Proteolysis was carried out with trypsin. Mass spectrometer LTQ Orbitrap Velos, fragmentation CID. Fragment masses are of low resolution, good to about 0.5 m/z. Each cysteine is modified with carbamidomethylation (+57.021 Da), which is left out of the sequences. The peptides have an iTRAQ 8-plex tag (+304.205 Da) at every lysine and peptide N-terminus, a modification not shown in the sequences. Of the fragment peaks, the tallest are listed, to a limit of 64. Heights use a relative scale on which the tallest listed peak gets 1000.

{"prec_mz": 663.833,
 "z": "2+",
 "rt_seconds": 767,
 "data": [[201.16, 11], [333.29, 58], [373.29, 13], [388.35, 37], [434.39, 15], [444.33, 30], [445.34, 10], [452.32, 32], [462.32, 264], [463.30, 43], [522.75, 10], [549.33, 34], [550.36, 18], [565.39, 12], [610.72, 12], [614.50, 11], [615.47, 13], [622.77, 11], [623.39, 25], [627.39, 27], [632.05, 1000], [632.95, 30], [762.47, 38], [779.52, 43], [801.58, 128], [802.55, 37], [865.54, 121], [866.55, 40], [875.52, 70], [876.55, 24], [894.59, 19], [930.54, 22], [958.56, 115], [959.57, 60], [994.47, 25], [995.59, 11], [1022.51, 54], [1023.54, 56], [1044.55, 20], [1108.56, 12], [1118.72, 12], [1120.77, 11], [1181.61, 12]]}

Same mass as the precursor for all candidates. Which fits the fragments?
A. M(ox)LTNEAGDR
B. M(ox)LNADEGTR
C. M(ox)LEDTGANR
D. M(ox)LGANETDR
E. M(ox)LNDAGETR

B: M(ox)LNADEGTR.

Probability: 98%
Fragment annotation:
mz,ion
462.32,y4
865.54,b5
875.52,y8
333.29,y3
1023.54,a7
463.30,y4 isotope
866.55,b5 isotope
762.47,y7
452.32,b1
444.33,y4-H2O
994.47,b6
876.55,y8 isotope
565.39,b2
995.59,b6 isotope